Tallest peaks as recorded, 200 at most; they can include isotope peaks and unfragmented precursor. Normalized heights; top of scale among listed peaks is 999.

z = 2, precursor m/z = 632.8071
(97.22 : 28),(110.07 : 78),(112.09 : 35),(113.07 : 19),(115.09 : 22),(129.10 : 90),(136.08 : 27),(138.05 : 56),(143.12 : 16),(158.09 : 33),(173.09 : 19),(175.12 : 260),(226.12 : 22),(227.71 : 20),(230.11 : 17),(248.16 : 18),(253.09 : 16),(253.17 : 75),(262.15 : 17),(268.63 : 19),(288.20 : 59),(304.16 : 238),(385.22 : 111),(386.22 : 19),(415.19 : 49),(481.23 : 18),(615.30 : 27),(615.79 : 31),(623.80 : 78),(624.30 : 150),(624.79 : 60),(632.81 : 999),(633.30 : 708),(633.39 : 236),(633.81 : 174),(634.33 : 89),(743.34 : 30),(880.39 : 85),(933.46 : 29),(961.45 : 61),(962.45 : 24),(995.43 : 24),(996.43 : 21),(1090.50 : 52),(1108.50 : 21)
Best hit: LRDHYFEER
ID confidence: near certain
PTMs: none
Error: +0.0 ppm
Share of listed intensity explained: 60%
Bond coverage: 5 of 8
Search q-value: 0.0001
Protein: PrkA AAA domain-containing protein (MXAN_4046, Q1D548)
Position in protein: 679-687
Residues the ladder does not order: L1-R2, Y5-E7
Interpreted peaks: 175.12 y1, 304.16 y2, 743.34 y5, 880.39 y6, 995.43 y7, 385.22 b3, 961.45 b7, 481.23 b7(2+), 1090.50 b8, 158.09 y1-NH3, 415.19 y3-H2O, 253.17 b2-NH3, 933.46 a7, 623.80 p-H2O(2+), 624.30 p-NH3(2+), 632.81 p(2+), 253.09 int. DH, 110.07 H immonium, 112.09 R-NH3 immonium, 136.08 Y immonium, 624.79 p-NH3(2+) M+1, 962.45 b7 M+1, 996.43 y7 M+1

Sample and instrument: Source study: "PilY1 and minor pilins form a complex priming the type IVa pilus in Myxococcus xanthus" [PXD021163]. Species: Myxococcus xanthus DK 1622. Recorded for this sample: strain: DK1622 derivative. The proteins had been digested by trypsin. Which instrument? Q Exactive.